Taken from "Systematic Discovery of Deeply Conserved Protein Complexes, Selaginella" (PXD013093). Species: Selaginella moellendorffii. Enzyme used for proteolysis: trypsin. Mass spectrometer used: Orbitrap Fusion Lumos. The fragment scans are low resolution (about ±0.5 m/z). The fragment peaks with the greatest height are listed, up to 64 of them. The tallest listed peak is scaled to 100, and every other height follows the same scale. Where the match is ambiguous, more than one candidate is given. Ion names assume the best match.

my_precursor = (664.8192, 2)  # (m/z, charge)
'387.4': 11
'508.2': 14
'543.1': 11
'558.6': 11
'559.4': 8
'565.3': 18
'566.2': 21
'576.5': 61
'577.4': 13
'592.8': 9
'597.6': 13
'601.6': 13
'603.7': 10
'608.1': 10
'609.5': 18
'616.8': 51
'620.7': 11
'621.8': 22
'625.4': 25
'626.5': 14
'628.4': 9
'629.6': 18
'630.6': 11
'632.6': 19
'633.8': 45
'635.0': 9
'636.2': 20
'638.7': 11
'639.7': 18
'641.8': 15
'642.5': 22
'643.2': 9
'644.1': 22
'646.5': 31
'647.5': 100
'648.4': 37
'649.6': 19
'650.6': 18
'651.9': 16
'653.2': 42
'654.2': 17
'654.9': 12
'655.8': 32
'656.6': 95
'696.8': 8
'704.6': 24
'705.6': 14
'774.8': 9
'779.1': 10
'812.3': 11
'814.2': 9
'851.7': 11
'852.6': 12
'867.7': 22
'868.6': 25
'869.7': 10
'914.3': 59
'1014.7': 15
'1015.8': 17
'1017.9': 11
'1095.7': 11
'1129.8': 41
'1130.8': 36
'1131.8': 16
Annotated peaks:
| m/z | ion |
|---|---|
| 576.5 | y6 |
| 704.6 | y7 |
| 867.7 | y8 |
| 1014.7 | y9 |
| 1129.8 | y10 |
| 629.6 | y11(2+) |
| 625.4 | b5 |
| 655.8 | precursor-H2O(2+) |
| 577.4 | y6 M+1 |
| 705.6 | y7 M+1 |
| 1130.8 | y10 M+1 |
Candidate sequences:
1) AQDFYKPGSMGK (99%)
Formula: C59H89N15O18S | Theoretical neutral mass: 1327.6231 Da | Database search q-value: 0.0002 | Source protein: Chlorophyll a-b binding protein, chloroplastic (Lhca3-2, D8TDJ6) | Precursor neutral mass: 1327.624 Da